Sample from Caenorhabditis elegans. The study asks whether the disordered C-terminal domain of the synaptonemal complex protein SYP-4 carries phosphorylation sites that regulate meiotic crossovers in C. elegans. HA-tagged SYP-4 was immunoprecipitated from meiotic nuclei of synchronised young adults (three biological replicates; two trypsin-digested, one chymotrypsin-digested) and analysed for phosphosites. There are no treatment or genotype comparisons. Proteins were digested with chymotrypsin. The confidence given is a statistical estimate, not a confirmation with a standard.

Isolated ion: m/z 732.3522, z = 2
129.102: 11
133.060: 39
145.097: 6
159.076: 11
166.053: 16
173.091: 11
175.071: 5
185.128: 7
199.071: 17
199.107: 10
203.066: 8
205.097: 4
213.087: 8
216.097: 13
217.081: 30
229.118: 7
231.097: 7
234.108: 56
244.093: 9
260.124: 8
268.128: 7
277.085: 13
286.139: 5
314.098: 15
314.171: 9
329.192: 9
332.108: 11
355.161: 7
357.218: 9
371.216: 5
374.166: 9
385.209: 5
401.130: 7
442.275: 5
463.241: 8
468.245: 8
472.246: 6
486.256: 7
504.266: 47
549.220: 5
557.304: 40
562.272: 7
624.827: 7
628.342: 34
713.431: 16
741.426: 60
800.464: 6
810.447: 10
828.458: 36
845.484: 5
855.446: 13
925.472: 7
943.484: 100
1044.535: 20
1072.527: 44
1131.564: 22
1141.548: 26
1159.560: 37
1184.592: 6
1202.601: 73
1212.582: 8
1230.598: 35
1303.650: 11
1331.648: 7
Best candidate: ATRIDALSDESATN 0.99
PTMs: none
Elemental formula: C58H98N18O26
Monoisotopic mass: 1462.6900 Da
Precursor error: -0.1 ppm
Share of listed intensity explained: 77%
Cleavages seen: 12 of 13
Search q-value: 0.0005
Protein's organism: Caenorhabditis elegans
Measured neutral mass: 1462.690 Da
Termini: one end was not made by the enzyme
Order not shown by the fragments: A1-T2
Fragment ions: 133.060: y1 | 145.097: a2 | 159.076: SA internal | 173.091: b2 | 175.071: SD-CO internal | 185.128: AL internal | 203.066: SD internal | 216.097: y2-H2O | 217.081: y2-NH3 | 229.118: ID internal | 234.108: y2 | 260.124: SAT internal | 314.098: SDE-H2O internal | 329.192: b3 | 332.108: SDE internal | 371.216: b7^2 | 374.166: y4-H2O | 442.275: b4 | 463.241: b9-H2O^2 | 472.246: b9^2 | 557.304: b5 | 628.342: b6 | 713.431: a7 | 741.426: b7 | 800.464: a8 | 810.447: b8-H2O | 828.458: b8 | 925.472: b9-H2O | 943.484: b9 | 1044.535: a10 | 1072.527: b10 | 1131.564: a11 | 1141.548: b11-H2O | 1159.560: b11 | 1202.601: a12 | 1212.582: b12-H2O | 1230.598: b12 | 1303.650: a13 | 1331.648: b13